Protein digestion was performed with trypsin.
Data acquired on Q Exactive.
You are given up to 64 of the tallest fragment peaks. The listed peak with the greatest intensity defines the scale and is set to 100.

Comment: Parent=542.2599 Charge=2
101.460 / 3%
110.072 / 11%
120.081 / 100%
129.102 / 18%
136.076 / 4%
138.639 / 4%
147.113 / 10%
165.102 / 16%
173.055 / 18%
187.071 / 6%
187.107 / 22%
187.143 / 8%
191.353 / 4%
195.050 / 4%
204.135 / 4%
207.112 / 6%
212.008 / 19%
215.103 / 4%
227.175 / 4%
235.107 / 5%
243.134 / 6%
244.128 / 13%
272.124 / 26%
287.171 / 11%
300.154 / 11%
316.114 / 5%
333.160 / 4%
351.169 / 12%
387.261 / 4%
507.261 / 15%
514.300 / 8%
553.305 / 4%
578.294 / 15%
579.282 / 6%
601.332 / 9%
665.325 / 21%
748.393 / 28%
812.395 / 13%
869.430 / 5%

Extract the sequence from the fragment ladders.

Neutral mass 1082.505 Da (precursor m/z 542.2599, 2+).

Take water plus a proton (19.018) as the start and read the y series from the C-terminus:
y1 147.113: +128.095 = K
y2 204.135: +57.022 = G
y3 351.169: +147.034 = M(+15.99)
y? 507.261: +156.092 = a gap consistent with R, or G + V
y? 578.294: +71.033 = A
y? 665.325: +87.031 = S
y? 812.395: +147.070 = F
Taking the last y ion from MH+ leaves 271.12 = a gap consistent with D + R

Beginning at a proton (1.007), read the b ions from the N-terminus:
b2 173.055: +172.048 = a gap consistent with D + G
b3 272.124: +99.069 = V

Sequence with mass gaps: (172.048 Da)VFSA(156.092 Da)M[Oxidation]GK.

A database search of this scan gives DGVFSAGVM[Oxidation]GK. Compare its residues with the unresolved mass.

172.048: DG, 172.048 by calculation
156.092: GV, 156.090 by calculation
Its calculated mass is 1082.507 Da, and the precursor gives 1082.505.

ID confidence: confident
Peaks accounted for: 147.113 = y(1), 204.135 = y(2), 351.169 = y(3), 507.261 = y(5), 578.294 = y(6), 665.325 = y(7), 812.395 = y(8), 173.055 = b(2), 272.124 = b(3), 129.102 = y(1)-H2O, 187.107 = y(2)-NH3, 287.171 = y(3)-CH4SO, 333.160 = y(3)-H2O, 514.300 = y(6)-CH4SO, 601.332 = y(7)-CH4SO, 748.393 = y(8)-CH4SO, 244.128 = a(3), 207.112 = int. FS-CO, 235.107 = int. FS, 120.081 = imm. F